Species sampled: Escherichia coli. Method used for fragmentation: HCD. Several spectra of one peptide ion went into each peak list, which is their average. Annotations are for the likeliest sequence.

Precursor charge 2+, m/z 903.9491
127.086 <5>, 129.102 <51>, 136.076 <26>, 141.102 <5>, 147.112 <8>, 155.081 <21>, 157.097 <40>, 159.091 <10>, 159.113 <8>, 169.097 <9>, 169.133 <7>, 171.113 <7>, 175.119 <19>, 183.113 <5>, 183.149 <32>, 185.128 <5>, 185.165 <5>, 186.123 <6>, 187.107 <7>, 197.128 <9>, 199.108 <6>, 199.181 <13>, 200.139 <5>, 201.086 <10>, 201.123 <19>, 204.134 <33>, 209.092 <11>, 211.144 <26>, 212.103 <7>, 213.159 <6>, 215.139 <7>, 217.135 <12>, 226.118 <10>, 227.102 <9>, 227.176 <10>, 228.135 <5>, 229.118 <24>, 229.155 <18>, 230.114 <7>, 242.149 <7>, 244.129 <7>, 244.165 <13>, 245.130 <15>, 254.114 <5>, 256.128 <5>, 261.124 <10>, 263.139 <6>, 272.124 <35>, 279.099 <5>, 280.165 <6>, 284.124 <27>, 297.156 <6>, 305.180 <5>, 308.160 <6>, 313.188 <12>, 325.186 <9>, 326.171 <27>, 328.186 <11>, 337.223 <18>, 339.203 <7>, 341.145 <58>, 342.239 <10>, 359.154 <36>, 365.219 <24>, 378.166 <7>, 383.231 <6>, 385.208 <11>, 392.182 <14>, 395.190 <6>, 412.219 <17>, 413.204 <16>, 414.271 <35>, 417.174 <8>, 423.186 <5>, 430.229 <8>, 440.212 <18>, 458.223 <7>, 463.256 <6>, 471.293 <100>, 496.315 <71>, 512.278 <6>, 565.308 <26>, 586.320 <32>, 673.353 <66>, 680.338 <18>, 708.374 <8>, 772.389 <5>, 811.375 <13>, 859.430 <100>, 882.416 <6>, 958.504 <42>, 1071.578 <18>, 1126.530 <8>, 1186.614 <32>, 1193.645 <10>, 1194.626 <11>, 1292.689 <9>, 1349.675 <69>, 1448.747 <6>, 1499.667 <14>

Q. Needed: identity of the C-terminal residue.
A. K (lysine).

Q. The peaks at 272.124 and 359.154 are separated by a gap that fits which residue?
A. For a gap of 87.030, the match is serine (S), with residue mass 87.032.

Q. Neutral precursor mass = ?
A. Take the m/z, subtract 1.00728, multiply what remains by 2, and you get 1805.884 Da.

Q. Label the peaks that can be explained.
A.
471.29 → y5
859.43 → y8
1349.68 → y12
673.35 → y7
341.15 → b4-H2O
129.10 → a2
958.50 → y9
157.10 → b2
359.15 → b4
272.12 → b3
414.27 → y4
204.13 → y2
1186.61 → y11
183.15 → PL-CO internal
586.32 → y6
136.08 → imm. Y
211.14 → PL internal
229.12 → DL internal
155.08 → GP internal
201.12 → DL-CO internal
440.21 → b5-H2O
1071.58 → y10
392.18 → YDL internal
328.19 → DLV internal
159.09 → imm. W
325.19 → GPLG internal
430.23 → a5
147.11 → y1
458.22 → b5
187.11 → y2-NH3
244.13 → a3
171.11 → LG internal
378.17 → VYD internal
1448.75 → y13
186.12 → y2-H2O
263.14 → VY internal
213.16 → LV internal
185.17 → LV-CO internal
127.09 → GP-CO internal
254.11 → b3-H2O
279.10 → YD internal

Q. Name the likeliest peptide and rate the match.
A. GVDSVYDLVWSDGPLGK (99%)

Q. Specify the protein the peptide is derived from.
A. Glycine--tRNA ligase alpha subunit (glyQ, P00960), residues 176 to 192.

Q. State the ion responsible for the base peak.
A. At m/z 471.293: y5, corresponding to the last 5 residues (GPLGK), charge 1+.

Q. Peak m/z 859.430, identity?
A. The signal at m/z 859.430 corresponds to y8, namely the last 8 residues (WSDGPLGK), charge 1+.